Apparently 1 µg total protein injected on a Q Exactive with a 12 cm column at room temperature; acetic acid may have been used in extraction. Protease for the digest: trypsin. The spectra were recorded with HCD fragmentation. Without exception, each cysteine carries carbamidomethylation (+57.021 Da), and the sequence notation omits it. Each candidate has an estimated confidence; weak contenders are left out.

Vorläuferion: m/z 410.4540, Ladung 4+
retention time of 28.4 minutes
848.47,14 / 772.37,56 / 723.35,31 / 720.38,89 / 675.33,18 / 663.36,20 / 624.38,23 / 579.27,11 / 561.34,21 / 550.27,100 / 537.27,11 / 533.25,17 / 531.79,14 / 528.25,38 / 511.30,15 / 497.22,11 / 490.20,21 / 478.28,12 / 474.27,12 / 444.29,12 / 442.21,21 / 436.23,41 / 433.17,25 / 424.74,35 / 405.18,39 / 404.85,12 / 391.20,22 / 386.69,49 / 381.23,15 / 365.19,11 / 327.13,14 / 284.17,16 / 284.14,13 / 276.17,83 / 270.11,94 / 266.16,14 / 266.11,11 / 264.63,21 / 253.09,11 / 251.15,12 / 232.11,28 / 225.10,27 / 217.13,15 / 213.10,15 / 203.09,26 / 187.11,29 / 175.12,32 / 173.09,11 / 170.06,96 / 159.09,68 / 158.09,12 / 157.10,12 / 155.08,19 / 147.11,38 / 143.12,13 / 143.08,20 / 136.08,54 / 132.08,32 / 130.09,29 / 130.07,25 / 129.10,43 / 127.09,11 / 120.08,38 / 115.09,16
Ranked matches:
  PGDYGSDVSHLNLHK: 99%
Modified residues: none | Chemical formula: C71H107N21O24 | Monoisotopic mass: 1637.7798 Da | Share of listed intensity explained: 30% | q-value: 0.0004 | Order not fixed by the main ion series: P1-G2, N12-L13
Peak labels:
848.47,14 y7 / 772.37,56 unknown / 723.35,31 unknown / 720.38,89 unknown / 675.33,18 unknown / 663.36,20 unknown / 624.38,23 y5 / 579.27,11 unknown / 561.34,21 unknown / 550.27,100 unknown / 537.27,11 unknown / 533.25,17 unknown / 531.79,14 y9++ / 528.25,38 unknown / 511.30,15 y4 / 497.22,11 unknown / 490.20,21 b5 / 478.28,12 internal-HLNL / 474.27,12 y8++ / 444.29,12 unknown / 442.21,21 unknown / 436.23,41 unknown / 433.17,25 b4 / 424.74,35 y7++ / 405.18,39 a4 / 404.85,12 unknown / 391.20,22 unknown / 386.69,49 unknown / 381.23,15 y6++ / 365.19,11 internal-HLN / 327.13,14 unknown / 284.17,16 y2 / 284.14,13 unknown / 276.17,83 unknown / 270.11,94 b3 / 266.16,14 y2-H2O / 266.11,11 unknown / 264.63,21 unknown / 253.09,11 unknown / 251.15,12 unknown / 232.11,28 unknown / 225.10,27 unknown / 217.13,15 unknown / 213.10,15 unknown / 203.09,26 unknown / 187.11,29 unknown / 175.12,32 unknown / 173.09,11 unknown / 170.06,96 unknown / 159.09,68 unknown / 158.09,12 unknown / 157.10,12 unknown / 155.08,19 b2 / 147.11,38 y1 / 143.12,13 unknown / 143.08,20 unknown / 136.08,54 Imm-Y / 132.08,32 unknown / 130.09,29 y1-NH3 / 130.07,25 unknown / 129.10,43 y1-H2O / 127.09,11 a2 / 120.08,38 unknown / 115.09,16 unknown